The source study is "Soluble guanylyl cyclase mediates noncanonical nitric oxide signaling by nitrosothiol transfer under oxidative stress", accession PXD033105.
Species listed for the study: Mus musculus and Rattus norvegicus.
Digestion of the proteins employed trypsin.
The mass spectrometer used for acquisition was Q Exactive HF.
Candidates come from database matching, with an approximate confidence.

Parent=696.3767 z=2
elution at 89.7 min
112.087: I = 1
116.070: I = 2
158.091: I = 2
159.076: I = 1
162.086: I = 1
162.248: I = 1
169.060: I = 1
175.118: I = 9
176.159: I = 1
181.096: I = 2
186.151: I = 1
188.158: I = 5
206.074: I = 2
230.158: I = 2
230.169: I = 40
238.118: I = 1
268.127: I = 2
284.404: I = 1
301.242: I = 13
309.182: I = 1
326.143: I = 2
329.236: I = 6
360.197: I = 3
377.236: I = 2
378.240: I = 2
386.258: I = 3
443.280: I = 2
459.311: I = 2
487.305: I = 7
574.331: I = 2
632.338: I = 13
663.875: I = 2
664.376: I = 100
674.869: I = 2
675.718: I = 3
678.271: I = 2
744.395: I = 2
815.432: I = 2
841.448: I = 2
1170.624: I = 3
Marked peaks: 175.118 y1 +R; 360.197 y3 +GQ; 574.331 y5 +LT; 329.236 b1 +[TMT6plex]-V; 386.258 b2 +G; 487.305 b3 +T; 158.091 y1-NH3; 744.395 y7-CH4SO; 841.448 y8-CH4SO; 301.242 a1; 459.311 a3; 664.376 prec-CH4SO++; 112.087 Imm-R-NH3; 230.169 cleaved tag
Leading candidate: [TMT6plex]-VGTPM[Oxidation]SLTGQR, 0.99
Mods: a TMT 6/10/11-plex tag on the N-terminus and oxidation on M5
Molecular formula: C55[13C]4H103N16[15N]O19S
Calculated mass: 1390.7441 Da
Precursor error: -3.8 ppm
Explained intensity: 76%
Order not fixed by the main ion series: P4-S6, L7-T8, G9-Q10